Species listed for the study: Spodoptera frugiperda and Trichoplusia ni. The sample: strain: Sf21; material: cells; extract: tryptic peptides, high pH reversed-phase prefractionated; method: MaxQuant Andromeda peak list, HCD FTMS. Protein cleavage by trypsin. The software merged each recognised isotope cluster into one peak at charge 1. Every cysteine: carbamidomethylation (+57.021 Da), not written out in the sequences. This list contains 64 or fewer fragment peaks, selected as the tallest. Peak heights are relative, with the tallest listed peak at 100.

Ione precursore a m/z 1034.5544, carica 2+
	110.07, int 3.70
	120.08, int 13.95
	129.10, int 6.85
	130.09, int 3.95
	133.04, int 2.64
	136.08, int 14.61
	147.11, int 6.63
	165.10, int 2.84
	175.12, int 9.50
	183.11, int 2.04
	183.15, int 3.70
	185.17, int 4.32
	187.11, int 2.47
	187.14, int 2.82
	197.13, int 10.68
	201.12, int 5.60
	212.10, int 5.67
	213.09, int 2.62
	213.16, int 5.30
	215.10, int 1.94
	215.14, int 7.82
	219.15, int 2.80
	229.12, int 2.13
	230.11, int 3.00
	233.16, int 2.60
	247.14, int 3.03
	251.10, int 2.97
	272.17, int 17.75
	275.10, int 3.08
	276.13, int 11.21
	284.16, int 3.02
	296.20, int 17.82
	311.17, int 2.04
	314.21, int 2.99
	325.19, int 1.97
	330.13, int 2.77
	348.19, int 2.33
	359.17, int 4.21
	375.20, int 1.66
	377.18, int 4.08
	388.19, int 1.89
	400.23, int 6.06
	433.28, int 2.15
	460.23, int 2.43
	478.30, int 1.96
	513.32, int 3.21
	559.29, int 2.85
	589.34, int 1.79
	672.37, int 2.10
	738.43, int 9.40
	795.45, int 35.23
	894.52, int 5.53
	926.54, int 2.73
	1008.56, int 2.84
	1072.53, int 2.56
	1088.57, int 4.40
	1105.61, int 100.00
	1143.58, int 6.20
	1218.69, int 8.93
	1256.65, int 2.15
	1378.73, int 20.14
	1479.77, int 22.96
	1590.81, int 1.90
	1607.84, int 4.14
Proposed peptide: ITVFQTCLPNVGPGALQPR
Est. probability: 0.99
Also possible: nothing close
Molecular formula: C92H150N26O26S; Precursor mass error: +0.3 ppm; Intensity explained: 77%; Bond coverage: 15 of 18; Precursor neutral mass: 2067.094 Da; Order not shown by the fragments: I1-T2, P13-A15
Ions assigned: y11+ = 1105.61, y8+ = 795.45, y14+ = 1479.77, y13+ = 1378.73, b3-H2O+ = 296.20, y2+ = 272.17, Imm-F = 120.08, internal FQ = 276.13, b2-H2O+ = 197.13, y1+ = 175.12, y7+ = 738.43, y12+ = 1218.69, b2+ = 215.14, y3+ = 400.23, internal PN = 212.10, internal TV = 201.12, y9+ = 894.52, internal FQT-H2O = 359.17, y15+ = 1607.84, internal FQT = 377.18, y4+ = 513.32, internal VF = 247.14, internal QT = 230.11, b3+ = 314.21, y10+ = 1008.56, a2+ = 187.14, internal VF-CO = 219.15, Imm-C(cam) = 133.04, internal TVF = 348.19, b6-H2O+ = 672.37, internal PNV = 311.17, internal TV-H2O = 183.11, internal LPN = 325.19, y15-NH3+ = 1590.81, b5+ = 589.34, internal VFQ = 375.20